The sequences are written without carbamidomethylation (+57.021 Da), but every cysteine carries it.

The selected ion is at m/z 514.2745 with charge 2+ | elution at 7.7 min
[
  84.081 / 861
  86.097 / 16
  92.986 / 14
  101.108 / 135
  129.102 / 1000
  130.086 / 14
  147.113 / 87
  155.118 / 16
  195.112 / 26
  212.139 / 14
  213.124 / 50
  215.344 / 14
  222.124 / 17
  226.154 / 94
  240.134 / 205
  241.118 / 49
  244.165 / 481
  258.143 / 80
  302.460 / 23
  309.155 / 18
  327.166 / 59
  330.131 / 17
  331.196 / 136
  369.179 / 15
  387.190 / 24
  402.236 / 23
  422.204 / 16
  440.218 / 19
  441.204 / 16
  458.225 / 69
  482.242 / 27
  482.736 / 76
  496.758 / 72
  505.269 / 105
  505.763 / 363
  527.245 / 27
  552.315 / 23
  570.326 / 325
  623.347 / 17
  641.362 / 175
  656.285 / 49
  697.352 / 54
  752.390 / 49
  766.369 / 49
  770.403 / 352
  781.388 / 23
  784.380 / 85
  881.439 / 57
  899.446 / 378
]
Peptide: KEEAPAASPK
Confidence in the match: high, 99%
Alternative assignments: none in contention
PTMs: none
Calculated monoisotopic mass: 1026.5346 Da
Share of listed intensity explained: 92%
Taxon: Nasonia vitripennis
Fragment assignments:
129.102,y1-H2O
84.081,K-NH3 immonium
244.165,y2
899.446,y9
505.763,p-NH3 2+
770.403,y8
570.326,y6
240.134,b2-H2O
641.362,y7
331.196,y3
101.108,a1
505.269,p-H2O 2+
226.154,y2-H2O
147.113,y1
784.380,b8
258.143,b2
458.225,b4
327.166,internal PAAS
881.439,b9
697.352,b7
752.390,y8-H2O
766.369,b8-H2O
241.118,b2-NH3
387.190,b3
552.315,y6-H2O
402.236,y4
440.218,b4-H2O
330.131,internal EEA
623.347,y7-H2O
441.204,b4-NH3
369.179,b3-H2O
130.086,y1-NH3

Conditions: Origin (species): Nasonia vitripennis. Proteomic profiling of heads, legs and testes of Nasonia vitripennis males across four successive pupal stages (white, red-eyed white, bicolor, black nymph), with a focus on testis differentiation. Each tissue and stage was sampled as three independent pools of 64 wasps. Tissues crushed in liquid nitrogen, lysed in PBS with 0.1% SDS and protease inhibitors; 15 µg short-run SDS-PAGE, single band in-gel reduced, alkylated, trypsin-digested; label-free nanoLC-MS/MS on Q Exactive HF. Proteins were subjected to digestion with trypsin. Recorded on Q Exactive HF.